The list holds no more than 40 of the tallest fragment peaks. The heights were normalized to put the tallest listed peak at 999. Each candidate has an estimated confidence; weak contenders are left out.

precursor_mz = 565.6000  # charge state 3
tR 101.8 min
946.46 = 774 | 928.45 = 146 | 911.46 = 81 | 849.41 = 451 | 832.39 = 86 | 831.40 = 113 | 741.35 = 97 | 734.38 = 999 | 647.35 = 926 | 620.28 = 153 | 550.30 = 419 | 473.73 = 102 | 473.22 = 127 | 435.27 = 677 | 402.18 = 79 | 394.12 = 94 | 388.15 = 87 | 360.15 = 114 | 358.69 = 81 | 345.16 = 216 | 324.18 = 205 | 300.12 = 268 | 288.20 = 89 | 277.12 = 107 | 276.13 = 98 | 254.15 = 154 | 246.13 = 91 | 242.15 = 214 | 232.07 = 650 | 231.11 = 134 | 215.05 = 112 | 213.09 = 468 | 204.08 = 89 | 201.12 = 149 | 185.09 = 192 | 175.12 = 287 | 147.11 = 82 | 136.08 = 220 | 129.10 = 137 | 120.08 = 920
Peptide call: AC[Carbamidomethyl]IQFEPDSPDFIR
Confidence: 99%
Matched intensity: 86% | Backbone bonds with an ion: 12 of 13 | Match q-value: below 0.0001 | Organism: Mytilus edulis
Ions assigned: 175.12 (y1) | 288.20 (y2) | 435.27 (y3) | 550.30 (y4) | 647.35 (y5) | 324.18 (y5^2) | 734.38 (y6) | 849.41 (y7) | 946.46 (y8) | 473.73 (y8^2) | 232.07 (b2) | 345.16 (b3) | 473.22 (b4) | 620.28 (b5) | 358.69 (y6-H2O^2) | 831.40 (y7-H2O) | 832.39 (y7-NH3) | 928.45 (y8-H2O) | 204.08 (a2) | 185.09 (internal-SP) | 213.09 (internal-PD) | 242.15 (internal-IQ) | 276.13 (internal-QF) | 277.12 (internal-FE) | 300.12 (internal-PDS) | 360.15 (internal-PDF) | 402.18 (internal-C[Carbamidomethyl]IQ) | 120.08 (F immonium)

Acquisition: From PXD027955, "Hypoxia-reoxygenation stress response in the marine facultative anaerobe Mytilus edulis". Organism of origin: Mytilus edulis. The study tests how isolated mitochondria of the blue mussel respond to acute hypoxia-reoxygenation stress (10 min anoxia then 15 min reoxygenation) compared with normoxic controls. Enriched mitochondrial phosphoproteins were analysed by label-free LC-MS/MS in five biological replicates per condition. Conditions of this sample: material: digestive gland mitochondria; extract: phosphoprotein enrichment; treatment: hypoxia-reoxygenation (10 min anoxia, 15 min reoxygenation). The proteins underwent trypsin digestion. What were the spectra measured on? Q Exactive.